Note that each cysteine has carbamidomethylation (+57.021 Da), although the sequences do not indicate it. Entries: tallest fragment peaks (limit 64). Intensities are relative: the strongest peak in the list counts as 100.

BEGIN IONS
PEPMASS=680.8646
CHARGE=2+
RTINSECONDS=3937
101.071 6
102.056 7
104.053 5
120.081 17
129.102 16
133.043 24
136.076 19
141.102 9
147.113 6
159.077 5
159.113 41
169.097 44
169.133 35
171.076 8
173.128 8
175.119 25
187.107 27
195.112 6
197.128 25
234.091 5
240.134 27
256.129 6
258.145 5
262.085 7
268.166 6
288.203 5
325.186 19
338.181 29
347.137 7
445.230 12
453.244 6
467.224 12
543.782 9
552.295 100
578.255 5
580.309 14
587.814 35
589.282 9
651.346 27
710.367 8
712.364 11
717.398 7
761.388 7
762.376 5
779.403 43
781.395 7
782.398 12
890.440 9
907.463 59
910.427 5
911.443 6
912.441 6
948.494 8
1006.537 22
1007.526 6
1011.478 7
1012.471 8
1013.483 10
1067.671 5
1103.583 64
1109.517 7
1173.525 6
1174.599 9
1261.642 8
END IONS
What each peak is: 175.119 y1; 338.181 y2; 467.224 y3; 580.309 y4; 651.346 y5; 779.403 y6; 907.463 y7; 1006.537 y8; 1103.583 y9; 552.295 y9++; 587.814 y10++; 1261.642 y11; 187.107 b2; 258.145 b3; 761.388 y6-H2O; 762.376 y6-NH3; 890.440 y7-NH3; 445.230 y7-H2O++; 543.782 y9-NH3++; 169.097 b2-H2O; 240.134 b3-H2O; 159.113 a2; 159.077 int SA; 169.133 int PV-CO; 197.128 int PV; 256.129 int SAP; 268.166 int APV; 325.186 int PVQ; 453.244 int PVQQ; 101.071 imm. Q; 102.056 imm. E; 136.076 imm. Y
Suggested sequence: VSAPVQQALEYR
ID confidence: almost certain
Not ruled out: none in contention
Modifications: none | Precursor error: -0.0 ppm | Share of listed intensity explained: 74% | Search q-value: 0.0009 | Precursor neutral mass: 1359.715 Da | Order not fixed by the main ion series: none

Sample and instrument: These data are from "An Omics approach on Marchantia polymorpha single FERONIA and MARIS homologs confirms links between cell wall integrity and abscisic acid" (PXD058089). Origin (species): Marchantia polymorpha. Experimental condition: run type: fraction series; material: thallus with rhizoids; pooled conditions: Tak-1, Tak-2, Mpfer-1, Mpmri-1; extract: strong cation exchange fractionation; fraction: SCX fraction 7. Proteins were subjected to digestion with trypsin. Mass spectrometer Q Exactive Plus, fragmentation HCD.